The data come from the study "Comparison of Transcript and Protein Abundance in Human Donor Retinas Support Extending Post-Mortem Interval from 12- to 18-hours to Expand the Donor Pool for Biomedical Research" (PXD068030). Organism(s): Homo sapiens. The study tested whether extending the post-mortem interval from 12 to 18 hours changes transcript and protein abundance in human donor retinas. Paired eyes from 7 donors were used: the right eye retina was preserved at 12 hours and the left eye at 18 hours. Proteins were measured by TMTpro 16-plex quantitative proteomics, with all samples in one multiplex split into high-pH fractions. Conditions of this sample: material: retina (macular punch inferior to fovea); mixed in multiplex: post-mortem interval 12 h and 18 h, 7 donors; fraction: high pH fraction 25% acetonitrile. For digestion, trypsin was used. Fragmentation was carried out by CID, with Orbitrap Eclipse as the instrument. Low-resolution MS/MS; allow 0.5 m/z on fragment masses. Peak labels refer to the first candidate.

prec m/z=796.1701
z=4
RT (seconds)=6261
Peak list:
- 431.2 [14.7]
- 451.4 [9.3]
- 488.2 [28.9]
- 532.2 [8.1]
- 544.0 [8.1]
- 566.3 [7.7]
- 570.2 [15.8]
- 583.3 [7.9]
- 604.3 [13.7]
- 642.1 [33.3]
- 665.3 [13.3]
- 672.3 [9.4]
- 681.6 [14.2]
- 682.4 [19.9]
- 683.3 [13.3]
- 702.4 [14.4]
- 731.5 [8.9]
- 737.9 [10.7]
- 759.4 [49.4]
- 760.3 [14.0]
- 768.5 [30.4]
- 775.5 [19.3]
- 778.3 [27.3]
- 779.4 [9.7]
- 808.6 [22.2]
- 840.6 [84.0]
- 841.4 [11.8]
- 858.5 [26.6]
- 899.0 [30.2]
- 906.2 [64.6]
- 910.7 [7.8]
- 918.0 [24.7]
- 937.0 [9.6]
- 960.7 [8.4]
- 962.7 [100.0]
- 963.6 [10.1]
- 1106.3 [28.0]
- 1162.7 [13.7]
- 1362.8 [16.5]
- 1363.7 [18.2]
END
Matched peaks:
431.2 y4
488.2 y5
702.4 y7
759.4 y8
858.5 y9
544.0 y11++
775.5 b5
840.6 b14++
906.2 b15++
962.7 b16++
1106.3 b19++
1162.7 b20++
570.2 y6-NH3
1363.7 b11-H2O
760.3 y8 iso1
Proposed peptides:
* (tmtpro)-SALQAIGVEAHQAVMIGDDIVGDVGGAQR | probable, 90%
Chemical formula: C129[13C]7H226N38[15N]2O45S | Calculated monoisotopic mass: 3180.6522 Da | Intensity explained: 57% | Source protein: Phospholysine phosphohistidine inorganic pyrophosphate phosphatase (LHPP, Q9H008) | Residues: 197-225 | Species: Homo sapiens